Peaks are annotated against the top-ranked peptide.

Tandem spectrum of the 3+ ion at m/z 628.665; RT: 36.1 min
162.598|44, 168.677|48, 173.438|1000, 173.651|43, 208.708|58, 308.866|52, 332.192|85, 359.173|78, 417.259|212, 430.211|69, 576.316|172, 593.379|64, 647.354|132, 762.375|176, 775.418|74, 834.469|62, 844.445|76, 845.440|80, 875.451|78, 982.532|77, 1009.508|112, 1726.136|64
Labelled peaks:
| m/z | ion |
|---|---|
| 332.192 | y3+ |
| 359.173 | internal FPN |
| 417.259 | b3+ |
| 430.211 | internal APFN |
| 576.316 | y5+ |
| 647.354 | y6+ |
| 762.375 | y7+ |
| 775.418 | b6+ |
| 844.445 | b7-H2O+ |
| 845.440 | b7-NH3+ |
| 875.451 | y8+ |
| 1009.508 | b8+ |
Interpretation: RLFPNFSFLDAPFNAK
Confidence in the match: good
Calculated mass: 1882.9730 Da | Intensity explained: 47% | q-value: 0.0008

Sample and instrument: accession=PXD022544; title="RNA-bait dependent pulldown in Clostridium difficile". The sample is from Clostridioides difficile 630. Sample conditions: strain: 630; material: cell lysate; extract: RNA-bait pull-down eluate (streptavidin beads). The peptides come from proteins digested with trypsin. These are HCD spectra acquired on Orbitrap Fusion.